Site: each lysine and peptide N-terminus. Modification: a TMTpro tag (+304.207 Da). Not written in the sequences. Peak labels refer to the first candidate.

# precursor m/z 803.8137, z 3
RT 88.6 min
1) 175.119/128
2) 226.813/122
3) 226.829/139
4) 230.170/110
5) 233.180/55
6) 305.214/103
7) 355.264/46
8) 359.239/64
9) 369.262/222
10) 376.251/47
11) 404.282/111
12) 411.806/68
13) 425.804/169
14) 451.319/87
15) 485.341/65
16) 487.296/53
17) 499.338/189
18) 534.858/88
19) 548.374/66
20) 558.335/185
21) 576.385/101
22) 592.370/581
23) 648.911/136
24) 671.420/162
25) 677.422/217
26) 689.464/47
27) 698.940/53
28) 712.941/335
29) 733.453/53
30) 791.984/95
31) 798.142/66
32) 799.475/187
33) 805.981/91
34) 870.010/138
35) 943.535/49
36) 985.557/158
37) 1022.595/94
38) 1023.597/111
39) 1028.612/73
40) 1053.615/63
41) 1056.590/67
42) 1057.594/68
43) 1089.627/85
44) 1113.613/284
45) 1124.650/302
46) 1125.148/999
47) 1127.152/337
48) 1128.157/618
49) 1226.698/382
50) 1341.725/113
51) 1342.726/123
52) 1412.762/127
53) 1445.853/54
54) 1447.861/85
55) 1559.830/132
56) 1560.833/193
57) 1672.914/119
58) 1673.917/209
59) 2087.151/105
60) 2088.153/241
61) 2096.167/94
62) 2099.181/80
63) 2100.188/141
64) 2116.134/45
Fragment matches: 175.119 -> y1, 359.239 -> y3, 487.296 -> y4, 558.335 -> y5, 671.420 -> y6, 799.475 -> y7, 985.557 -> y8, 1056.590 -> y9, 1113.613 -> y10, 1226.698 -> y11, 1341.725 -> y12, 1412.762 -> y13, 1559.830 -> y14, 1672.914 -> y15, 369.262 -> b1²⁺, 425.804 -> b2²⁺, 499.338 -> b3²⁺, 534.858 -> b4²⁺, 592.370 -> b5²⁺, 648.911 -> b6²⁺, 677.422 -> b7²⁺, 712.941 -> b8²⁺, 805.981 -> b9²⁺, 870.010 -> b10²⁺, 798.142 -> parent-NH3³⁺, 305.214 -> tag ion, 1057.594 -> y9 iso1, 1342.726 -> y12 iso1, 1560.833 -> y14 iso1, 1673.917 -> y15 iso1
Peptide: KIFADLGAWQIAQLAR (99%)
Formula: C100[13C]14H183N25[15N]4O27
Calculated mass: 2408.4189 Da
Precursor mass error: +0.1 ppm
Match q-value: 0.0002
Stretches of unproven order: L14-A15

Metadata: Enzymatic digestion was performed using trypsin. Instrument = Orbitrap Fusion Lumos.